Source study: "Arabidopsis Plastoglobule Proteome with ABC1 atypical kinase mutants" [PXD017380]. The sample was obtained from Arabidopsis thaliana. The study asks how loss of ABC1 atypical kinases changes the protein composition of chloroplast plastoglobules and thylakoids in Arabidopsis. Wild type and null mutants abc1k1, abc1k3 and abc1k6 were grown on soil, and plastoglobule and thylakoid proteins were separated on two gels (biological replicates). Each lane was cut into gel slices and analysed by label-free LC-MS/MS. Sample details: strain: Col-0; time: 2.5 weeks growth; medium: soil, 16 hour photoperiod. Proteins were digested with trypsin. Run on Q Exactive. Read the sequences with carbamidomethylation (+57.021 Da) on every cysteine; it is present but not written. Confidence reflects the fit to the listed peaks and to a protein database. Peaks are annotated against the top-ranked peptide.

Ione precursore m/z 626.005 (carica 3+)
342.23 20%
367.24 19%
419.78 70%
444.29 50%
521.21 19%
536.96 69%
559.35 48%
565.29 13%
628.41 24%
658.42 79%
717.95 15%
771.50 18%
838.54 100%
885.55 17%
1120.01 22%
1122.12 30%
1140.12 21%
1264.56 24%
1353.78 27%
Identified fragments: y5 559.35 | y6 658.42 | y7 771.50 | y8 885.55
Top candidate: VEIYDLEENLVIDLAK, 0.90
Formula: C85H138N18O29; Theoretical neutral mass: 1874.9877 Da; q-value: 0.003; Source protein: 6-phosphogluconolactonase 3, chloroplastic (PGL3, Q84WW2); Position in protein: 83-98; Taxon: Arabidopsis thaliana; Precursor neutral mass: 1874.993 Da; Order not shown by the fragments: V1-E8, I12-K16